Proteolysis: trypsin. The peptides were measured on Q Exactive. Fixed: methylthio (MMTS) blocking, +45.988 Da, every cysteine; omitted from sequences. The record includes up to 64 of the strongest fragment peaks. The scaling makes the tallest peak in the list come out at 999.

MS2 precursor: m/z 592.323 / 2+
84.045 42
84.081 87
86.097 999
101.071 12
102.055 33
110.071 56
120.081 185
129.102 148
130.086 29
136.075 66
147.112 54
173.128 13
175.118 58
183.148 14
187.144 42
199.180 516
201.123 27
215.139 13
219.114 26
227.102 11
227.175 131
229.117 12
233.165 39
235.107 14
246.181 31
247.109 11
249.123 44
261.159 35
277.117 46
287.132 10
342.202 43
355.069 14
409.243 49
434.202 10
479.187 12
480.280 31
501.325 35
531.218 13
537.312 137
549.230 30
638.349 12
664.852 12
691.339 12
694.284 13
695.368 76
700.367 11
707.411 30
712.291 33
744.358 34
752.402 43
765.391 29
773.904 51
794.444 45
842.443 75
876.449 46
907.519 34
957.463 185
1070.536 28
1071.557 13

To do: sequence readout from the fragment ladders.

For precursor m/z 592.323 and charge 2+: neutral mass 1182.631 Da.

Starting from water plus a proton (19.018), the y series reads from the C-terminus:
y1 147.112: +128.094 = K
y2 246.181: +99.069 = V
y3 409.243: +163.062 = Y
y4 480.280: +71.037 = A
y6 638.349: +158.069 = a mass that would fit A + S, or G + T
y7 695.368: +57.019 = G
y8 842.443: +147.075 = F
y9 957.463: +115.020 = D
From the end of the y ladder to the whole peptide (MH+): 226.18 = possibly L/I + L/I

From the N-terminus, the b series, with one proton (1.007) as its origin:
b2 227.175: +226.168 = possibly L/I + L/I
b3 342.202: +115.027 = D

Reading, N- to C-terminus: <226.168>DFG<158.069>AYVK (unresolved stretches are given as masses).

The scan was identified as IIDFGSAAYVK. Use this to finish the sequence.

The gap of 226.168 is II, calculated 226.168.
The gap of 158.069 is SA, calculated 158.069.
Total: 1182.628 Da calculated, 1182.631 Da from the precursor.

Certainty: high, 99%
Assigned peaks: 84.081 is Imm-K-NH3, 86.097 is Imm-L/I, 120.081 is Imm-F, 129.102 is y1-H2O, 130.086 is y1-NH3, 136.075 is Imm-Y, 147.112 is y1, 199.180 is a2, 201.123 is int. ID-CO, 227.175 is b2, 229.117 is int. ID, 235.107 is int. AY, 246.181 is y2, 287.132 is int. GSAA, 342.202 is b3, 409.243 is y3, 480.280 is y4, 638.349 is y6, 695.368 is y7, 842.443 is y8, 957.463 is y9